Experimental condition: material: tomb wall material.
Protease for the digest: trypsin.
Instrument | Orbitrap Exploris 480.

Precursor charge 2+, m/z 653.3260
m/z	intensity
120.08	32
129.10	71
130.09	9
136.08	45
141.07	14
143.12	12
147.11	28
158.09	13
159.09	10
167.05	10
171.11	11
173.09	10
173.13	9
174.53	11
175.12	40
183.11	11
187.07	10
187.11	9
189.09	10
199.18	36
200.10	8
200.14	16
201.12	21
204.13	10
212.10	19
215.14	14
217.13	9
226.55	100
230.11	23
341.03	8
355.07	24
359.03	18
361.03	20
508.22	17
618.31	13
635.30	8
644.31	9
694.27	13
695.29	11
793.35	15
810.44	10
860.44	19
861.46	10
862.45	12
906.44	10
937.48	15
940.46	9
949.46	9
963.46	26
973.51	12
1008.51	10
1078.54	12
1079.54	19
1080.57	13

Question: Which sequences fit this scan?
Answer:
- GATLGLVGESGC(cam)GK 99%

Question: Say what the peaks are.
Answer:
y1-H2O	129.10
y1	147.11
y10	963.46
b3	230.11
b3-H2O	212.10
y5	508.22
y8	793.35
y7	694.27
y9	906.44
y2	204.13
y2-NH3	187.11
y1-NH3	130.09

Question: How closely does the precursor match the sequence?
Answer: Referenced to the computed m/z of 653.3270, the error is -1.5 ppm.

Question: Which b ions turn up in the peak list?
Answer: b3.